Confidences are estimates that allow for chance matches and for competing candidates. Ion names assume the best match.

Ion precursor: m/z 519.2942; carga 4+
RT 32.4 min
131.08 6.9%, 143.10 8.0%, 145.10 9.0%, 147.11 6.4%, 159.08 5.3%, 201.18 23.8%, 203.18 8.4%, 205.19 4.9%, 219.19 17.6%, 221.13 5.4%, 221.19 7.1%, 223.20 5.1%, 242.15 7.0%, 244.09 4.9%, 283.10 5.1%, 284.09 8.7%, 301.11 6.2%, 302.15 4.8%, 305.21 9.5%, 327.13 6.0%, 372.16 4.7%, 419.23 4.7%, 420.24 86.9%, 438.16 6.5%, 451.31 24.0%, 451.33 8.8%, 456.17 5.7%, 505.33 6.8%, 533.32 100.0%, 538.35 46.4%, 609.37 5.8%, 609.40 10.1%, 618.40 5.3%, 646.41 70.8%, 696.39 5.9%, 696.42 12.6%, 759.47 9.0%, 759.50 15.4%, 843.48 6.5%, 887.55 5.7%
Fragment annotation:
- y1+ +K(itraq8), 451.31
- y2+ +S, 538.35
- y3+ +A, 609.40
- y4+ +S, 696.42
- y5+ +F, 843.48
- b1+ +(itraq8)-N(deam), 420.24
- b2+ +L, 533.32
- b3+ +I, 646.41
- b4+ +L, 759.50
- b5+ +Q, 887.55
- a2+, 505.33
- a3+, 618.40
- internal SA-CO, 131.08
- internal SA, 159.08
- internal LQ, 242.15
- internal QGD, 301.11
- whole tag, 305.21
Top candidate: (itraq8)-N(deam)LILQGDATFSASK(itraq8)
Reliability: 99%
Modified residues: an iTRAQ 8-plex tag on the N-terminus, deamidation on N1 and an iTRAQ 8-plex tag on K14; Elemental formula: C78[13C]14H152N22[15N]2O29; Calculated monoisotopic mass: 2073.1567 Da; Mass error: -4.4 ppm; Matched intensity: 71%; Bonds covered: 10 of 13; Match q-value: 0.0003; Observed mass: 2073.148 Da

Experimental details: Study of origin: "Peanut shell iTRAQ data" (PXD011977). The origin of the sample is Arachis hypogaea. Enzyme used for proteolysis: trypsin. Instrument | TripleTOF 5600.